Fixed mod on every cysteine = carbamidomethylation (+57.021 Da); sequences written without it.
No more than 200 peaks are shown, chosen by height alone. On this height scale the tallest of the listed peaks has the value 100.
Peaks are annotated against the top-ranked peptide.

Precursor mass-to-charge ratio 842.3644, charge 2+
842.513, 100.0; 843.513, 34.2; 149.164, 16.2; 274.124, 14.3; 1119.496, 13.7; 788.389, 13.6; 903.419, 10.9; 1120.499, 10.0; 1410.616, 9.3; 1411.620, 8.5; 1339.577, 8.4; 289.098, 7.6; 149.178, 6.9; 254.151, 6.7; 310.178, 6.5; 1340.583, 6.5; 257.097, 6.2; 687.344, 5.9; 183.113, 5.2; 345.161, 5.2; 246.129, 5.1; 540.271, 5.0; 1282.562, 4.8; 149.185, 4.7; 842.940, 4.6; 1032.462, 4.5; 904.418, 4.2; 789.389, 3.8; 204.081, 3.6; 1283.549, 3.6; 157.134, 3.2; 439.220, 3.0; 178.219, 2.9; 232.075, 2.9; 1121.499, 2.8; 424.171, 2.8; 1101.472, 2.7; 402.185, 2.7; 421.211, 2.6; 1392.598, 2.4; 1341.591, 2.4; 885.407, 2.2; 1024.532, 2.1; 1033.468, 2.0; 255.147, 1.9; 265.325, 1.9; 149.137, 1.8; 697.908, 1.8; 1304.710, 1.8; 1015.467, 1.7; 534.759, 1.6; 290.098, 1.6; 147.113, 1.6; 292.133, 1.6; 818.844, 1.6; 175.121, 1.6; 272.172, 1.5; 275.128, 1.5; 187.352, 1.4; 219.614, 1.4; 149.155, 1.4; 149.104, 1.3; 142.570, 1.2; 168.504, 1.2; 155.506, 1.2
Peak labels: 147.113 = y1 | 204.081 = int. CA-CO | 232.075 = int. CA | 246.129 = a2 | 274.124 = b2 | 275.128 = b2+i | 289.098 = int. CAG | 292.133 = int. AGY | 310.178 = y2 | 345.161 = b3 | 402.185 = b4 | 421.211 = y3-H2O | 439.220 = y3 | 540.271 = y4 | 687.344 = y5 | 788.389 = y6 | 789.389 = y6+i | 885.407 = y7-H2O | 903.419 = y7 | 904.418 = y7+i | 1032.462 = y8 | 1033.468 = y8+i | 1101.472 = y9-H2O | 1119.496 = y9 | 1120.499 = y9+i | 1121.499 = y9+2i | 1282.562 = y10 | 1339.577 = y11 | 1340.583 = y11+i | 1341.591 = y11+2i | 1392.598 = y12-H2O | 1410.616 = y12 | 1411.620 = y12+i
Likeliest peptide: LCAGYSEN[Deamidated]TFTEYK
Confidence in the match: 0.99
Competing matches: none in contention
Modified residues: deamidation on N8
Explained intensity: 44%
Bond coverage: 12 of 13
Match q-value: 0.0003
Source protein: Vitamin D-binding protein (GC, F6WR51)
Protein's organism: Macaca mulatta
Stretches of unproven order: L1-C2

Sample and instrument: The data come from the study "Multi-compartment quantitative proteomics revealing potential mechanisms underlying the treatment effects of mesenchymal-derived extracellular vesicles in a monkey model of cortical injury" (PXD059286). Derived from Macaca mulatta. Sample conditions: material: depleted plasma; health: cortical injury of primary motor cortex; time: 14 days after injury (before second infusion). Proteins were subjected to digestion with trypsin. Data were collected with HCD fragmentation on Orbitrap Fusion Lumos.